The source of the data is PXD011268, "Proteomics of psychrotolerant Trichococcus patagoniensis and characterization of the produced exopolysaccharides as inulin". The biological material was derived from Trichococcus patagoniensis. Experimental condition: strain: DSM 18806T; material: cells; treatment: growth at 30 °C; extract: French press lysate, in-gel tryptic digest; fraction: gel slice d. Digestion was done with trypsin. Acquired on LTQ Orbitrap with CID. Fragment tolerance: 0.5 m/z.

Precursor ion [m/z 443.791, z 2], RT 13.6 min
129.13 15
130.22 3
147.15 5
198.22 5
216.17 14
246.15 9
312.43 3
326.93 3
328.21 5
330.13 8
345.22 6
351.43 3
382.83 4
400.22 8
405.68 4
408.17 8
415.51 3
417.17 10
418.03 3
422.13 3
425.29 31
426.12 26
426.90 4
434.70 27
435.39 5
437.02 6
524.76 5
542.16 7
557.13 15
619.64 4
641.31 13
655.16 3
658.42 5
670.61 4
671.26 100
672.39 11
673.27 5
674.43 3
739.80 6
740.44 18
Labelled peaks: 129.13: y1-H2O; 147.15: y1; 198.22: b2-H2O; 216.17: b2; 246.15: y2; 328.21: y3-NH3; 330.13: b3; 345.22: y3; 400.22: y7 2+; 425.29: b4-H2O; 434.70: p-H2O 2+; 542.16: b5; 557.13: y5; 641.31: b6; 671.26: y6; 672.39: y6 13C; 740.44: b7
Possible sequences: {"SKNLVVVK": "99%"}
Molecular formula: C40H75N11O11
Monoisotopic mass: 885.5648 Da
Matched intensity: 71%
Backbone bonds with an ion: 6 of 7
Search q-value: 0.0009
Neutral mass: 885.567 Da